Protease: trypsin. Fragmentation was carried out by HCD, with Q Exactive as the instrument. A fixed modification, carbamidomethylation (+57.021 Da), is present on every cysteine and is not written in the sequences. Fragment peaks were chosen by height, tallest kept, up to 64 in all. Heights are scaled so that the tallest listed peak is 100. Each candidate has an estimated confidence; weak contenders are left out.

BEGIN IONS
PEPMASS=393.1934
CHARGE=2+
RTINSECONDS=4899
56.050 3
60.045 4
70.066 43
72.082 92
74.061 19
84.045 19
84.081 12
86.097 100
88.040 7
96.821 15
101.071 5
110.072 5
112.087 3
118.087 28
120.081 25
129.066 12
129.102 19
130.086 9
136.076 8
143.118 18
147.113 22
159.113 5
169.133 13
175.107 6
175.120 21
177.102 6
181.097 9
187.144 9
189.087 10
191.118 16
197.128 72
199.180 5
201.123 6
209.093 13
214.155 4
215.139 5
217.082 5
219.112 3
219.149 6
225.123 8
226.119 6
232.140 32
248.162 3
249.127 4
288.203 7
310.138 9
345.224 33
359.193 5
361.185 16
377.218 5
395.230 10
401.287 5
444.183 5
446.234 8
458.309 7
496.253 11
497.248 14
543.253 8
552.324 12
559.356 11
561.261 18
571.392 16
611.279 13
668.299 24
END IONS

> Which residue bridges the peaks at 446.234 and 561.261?
It works out to 115.027, which fits aspartate (D) (residue mass 115.027).

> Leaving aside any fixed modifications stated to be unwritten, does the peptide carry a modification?
Yes. Modification entry: cyclisation to pyroglutamate on the N-terminus.

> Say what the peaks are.
118.087 y1, 175.107 y2, 446.234 y4, 561.261 y5, 225.123 b2, 496.253 b4, 611.279 b5, 668.299 b6, 543.253 y5-H2O, 84.045 a1, 197.128 a2, 444.183 int DRDG, 72.082 imm V, 86.097 imm L/I, 88.040 imm D, 101.071 imm Q, 112.087 imm R-NH3

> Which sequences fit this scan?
{"[Gln->pyro-Glu]-QIDRDGV": "secure"}

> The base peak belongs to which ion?
The peak at m/z 86.097 is assigned to imm L/I, which represents the immonium ion of leucine or isoleucine.